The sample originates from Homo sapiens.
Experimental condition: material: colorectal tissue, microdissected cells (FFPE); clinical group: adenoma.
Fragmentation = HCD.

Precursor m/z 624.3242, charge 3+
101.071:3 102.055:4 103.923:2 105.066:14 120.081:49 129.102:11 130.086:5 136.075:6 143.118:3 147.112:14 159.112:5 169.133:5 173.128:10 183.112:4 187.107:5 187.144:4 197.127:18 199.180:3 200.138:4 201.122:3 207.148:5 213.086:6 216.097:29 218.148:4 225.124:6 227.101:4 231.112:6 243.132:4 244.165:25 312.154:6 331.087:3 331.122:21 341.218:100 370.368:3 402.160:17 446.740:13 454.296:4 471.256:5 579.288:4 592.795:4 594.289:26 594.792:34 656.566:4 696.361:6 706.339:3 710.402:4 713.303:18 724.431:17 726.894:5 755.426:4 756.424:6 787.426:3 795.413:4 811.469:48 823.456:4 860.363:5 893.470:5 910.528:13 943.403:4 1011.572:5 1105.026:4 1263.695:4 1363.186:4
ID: SQDAPDVFTVSVGNLPPK (99%)
Intensity explained: 64%
Organism: Homo sapiens
Observed mass: 1869.951 Da
Order taken from the database: S1-Q2, P5-V7, V12-N14
Explained peaks: Imm-Q = 101.071, Imm-F = 120.081, y1-H2O = 129.102, y1-NH3 = 130.086, y1 = 147.112, int(VS-CO) = 159.112, int(TV-CO) = 173.128, int(TV-H2O) = 183.112, int(VS) = 187.107, int(TV) = 201.122, int(PD) = 213.086, b2 = 216.097, y2 = 244.165, int(PDV) = 312.154, b3 = 331.122, y3 = 341.218, b4 = 402.160, y4 = 454.296, b7 = 713.303, y7 = 724.431, y14-NH3^2+ = 726.894, y8 = 811.469, b8 = 860.363, y9 = 910.528, b9-H2O = 943.403, y10 = 1011.572